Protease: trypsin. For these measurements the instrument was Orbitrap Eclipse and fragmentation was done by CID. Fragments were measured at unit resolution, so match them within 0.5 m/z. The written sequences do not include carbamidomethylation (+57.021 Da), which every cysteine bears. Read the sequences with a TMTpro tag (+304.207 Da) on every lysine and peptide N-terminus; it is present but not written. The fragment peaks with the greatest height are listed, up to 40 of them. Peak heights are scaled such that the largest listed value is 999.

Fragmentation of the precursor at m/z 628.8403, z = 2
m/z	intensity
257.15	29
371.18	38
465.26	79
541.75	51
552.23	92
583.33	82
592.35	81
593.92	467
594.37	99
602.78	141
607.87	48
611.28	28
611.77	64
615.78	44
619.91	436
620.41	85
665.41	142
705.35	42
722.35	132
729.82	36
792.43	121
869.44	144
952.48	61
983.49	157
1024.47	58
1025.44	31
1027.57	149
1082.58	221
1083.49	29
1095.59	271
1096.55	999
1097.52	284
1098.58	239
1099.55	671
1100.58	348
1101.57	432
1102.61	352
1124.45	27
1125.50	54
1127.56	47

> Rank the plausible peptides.
CSLGFNVR, probability 99%

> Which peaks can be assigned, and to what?
y5 592.35; y7 792.43; b1 465.26; b2 552.23; b3 665.41; b4 722.35; b5 869.44; b6 983.49; b7 1082.58; y2-NH3 257.15; y3-NH3 371.18; precursor-H2O++ 619.91; b7 M+1 1083.49

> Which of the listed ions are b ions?
b1, b2, b3, b4, b5, b6 and b7.

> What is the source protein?
Serine protease (KY5_1625c, A0A291Q580), residues 129 to 136 (not unique: other genes encoding it, 1).

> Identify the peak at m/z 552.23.
Peak at m/z 552.23, assigned b2: the first 2 residues (CS), charge 1+.